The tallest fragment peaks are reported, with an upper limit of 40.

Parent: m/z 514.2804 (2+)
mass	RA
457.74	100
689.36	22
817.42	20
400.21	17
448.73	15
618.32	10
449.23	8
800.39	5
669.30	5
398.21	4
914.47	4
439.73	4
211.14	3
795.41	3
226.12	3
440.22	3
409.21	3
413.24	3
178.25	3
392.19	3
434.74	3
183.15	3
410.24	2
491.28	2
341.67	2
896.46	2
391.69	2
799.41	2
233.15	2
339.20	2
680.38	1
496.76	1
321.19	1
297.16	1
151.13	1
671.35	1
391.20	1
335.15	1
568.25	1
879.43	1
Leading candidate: LPQANRDTL
Confidence: 99%
Also possible: none
Theoretical neutral mass: 1026.5458 Da
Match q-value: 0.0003
Protein's organism: Homo sapiens
Measured neutral mass: 1026.546 Da
Order not shown by the fragments: N5-R6
Peak identities: 183.15 (a2+); 211.14 (b2+); 226.12 (int PQ); 233.15 (y2+); 297.16 (int PQA); 321.19 (b3-H2O+); 339.20 (b3+); 398.21 (b7++); 400.21 (y7-H2O++); 409.21 (y7++); 410.24 (b4+); 439.73 (b8-H2O++); 440.22 (b8-NH3++); 448.73 (b8++); 449.23 (y8-NH3++); 457.74 (y8++); 618.32 (y5+); 671.35 (y6-H2O+); 680.38 (b6+); 689.36 (y6+); 795.41 (b7+); 799.41 (y7-H2O+); 800.39 (y7-NH3+); 817.42 (y7+); 879.43 (b8-NH3+); 896.46 (b8+); 914.47 (y8+)

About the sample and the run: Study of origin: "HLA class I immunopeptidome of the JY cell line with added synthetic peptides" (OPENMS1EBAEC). Taxon: Homo sapiens. The sample: strain: JY cell line. Keep in mind that nobody digested this sample with a protease before measuring it. MS/MS fragmentation: CID.